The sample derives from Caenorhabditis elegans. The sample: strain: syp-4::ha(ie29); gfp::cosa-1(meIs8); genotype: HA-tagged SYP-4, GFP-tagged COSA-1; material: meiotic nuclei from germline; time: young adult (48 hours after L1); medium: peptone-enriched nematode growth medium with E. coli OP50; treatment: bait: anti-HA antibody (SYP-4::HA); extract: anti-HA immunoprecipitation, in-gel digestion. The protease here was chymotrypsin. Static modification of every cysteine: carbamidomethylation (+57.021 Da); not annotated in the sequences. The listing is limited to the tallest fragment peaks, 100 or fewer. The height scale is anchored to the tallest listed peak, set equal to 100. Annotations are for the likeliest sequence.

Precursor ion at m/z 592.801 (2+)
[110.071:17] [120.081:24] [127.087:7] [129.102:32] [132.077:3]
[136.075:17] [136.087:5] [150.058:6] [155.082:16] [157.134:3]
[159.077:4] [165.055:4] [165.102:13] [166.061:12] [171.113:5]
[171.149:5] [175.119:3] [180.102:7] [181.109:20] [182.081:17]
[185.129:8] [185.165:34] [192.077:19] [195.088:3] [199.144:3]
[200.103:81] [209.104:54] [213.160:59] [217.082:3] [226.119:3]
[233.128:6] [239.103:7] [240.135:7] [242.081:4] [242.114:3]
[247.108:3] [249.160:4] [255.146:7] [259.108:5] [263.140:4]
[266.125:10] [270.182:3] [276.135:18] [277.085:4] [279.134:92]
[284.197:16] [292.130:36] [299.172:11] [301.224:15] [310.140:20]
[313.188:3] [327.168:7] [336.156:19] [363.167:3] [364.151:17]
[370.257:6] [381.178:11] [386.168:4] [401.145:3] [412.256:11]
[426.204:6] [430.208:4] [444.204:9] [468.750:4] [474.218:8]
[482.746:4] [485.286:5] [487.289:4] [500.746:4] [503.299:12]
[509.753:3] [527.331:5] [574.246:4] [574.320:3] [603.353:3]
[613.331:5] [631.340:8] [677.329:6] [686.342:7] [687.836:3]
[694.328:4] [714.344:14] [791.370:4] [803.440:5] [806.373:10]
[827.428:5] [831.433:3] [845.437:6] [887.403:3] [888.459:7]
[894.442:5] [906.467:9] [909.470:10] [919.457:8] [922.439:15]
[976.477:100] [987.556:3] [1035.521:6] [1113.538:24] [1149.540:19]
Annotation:
| m/z | ion |
|---|---|
| 182.081 | y1+ +Y |
| 279.134 | y2+ +P |
| 336.156 | y3+ +G |
| 909.470 | y9+ |
| 276.135 | b2+ +FQ |
| 503.299 | b4+ +KV |
| 906.467 | b9+ |
| 259.108 | b2-NH3+ |
| 485.286 | b4-H2O+ |
| 831.433 | b8-H2O+ |
| 888.459 | b9-H2O+ |
| 120.081 | immonium F |
| 136.075 | immonium Y |
Peptide: FQKVTGTSGPY (0.99)
Modified residues: none; Elemental formula: C54H81N13O17; Matched intensity: 20%; Bonds covered: 5 of 10; Organism: Caenorhabditis elegans; Precursor neutral mass: 1183.587 Da; Termini: one end was not made by the enzyme